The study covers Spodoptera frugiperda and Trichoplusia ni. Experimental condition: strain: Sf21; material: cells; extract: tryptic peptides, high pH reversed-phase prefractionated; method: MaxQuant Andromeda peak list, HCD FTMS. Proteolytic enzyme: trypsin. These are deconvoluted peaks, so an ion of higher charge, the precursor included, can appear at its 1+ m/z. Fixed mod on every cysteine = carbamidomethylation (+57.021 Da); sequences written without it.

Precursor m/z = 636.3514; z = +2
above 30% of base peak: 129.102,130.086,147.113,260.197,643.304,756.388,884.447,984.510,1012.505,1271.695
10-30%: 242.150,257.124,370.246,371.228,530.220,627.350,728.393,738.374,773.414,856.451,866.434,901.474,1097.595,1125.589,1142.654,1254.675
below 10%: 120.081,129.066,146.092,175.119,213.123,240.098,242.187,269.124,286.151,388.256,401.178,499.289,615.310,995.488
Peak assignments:
m/z 147.113: y1
m/z 260.197: y2
m/z 388.256: y3
m/z 1142.654: y9
m/z 286.151: b2
m/z 401.178: b3
m/z 530.220: b4
m/z 643.304: b5
m/z 756.388: b6
m/z 884.447: b7
m/z 1012.505: b8
m/z 1125.589: b9
m/z 129.102: y1-H2O
m/z 130.086: y1-NH3
m/z 242.187: y2-H2O
m/z 370.246: y3-H2O
m/z 371.228: y3-NH3
m/z 499.289: y4-NH3
m/z 269.124: b2-NH3
m/z 738.374: b6-H2O
m/z 866.434: b7-H2O
m/z 995.488: b8-NH3
m/z 615.310: a5
m/z 728.393: a6
m/z 856.451: a7
m/z 984.510: a8
m/z 1097.595: a9
m/z 627.350: prec-H2O(2+)
m/z 1271.695: prec
m/z 242.150: internal LQ
m/z 257.124: internal QQ
Shortlist:
  ERDELLQQLK (prob. 99%)
Modifications: none | Molecular formula: C54H94N16O19 | Bond coverage: 9 of 9 | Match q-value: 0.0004 | Neutral mass: 1270.688 Da | Order taken from the database: none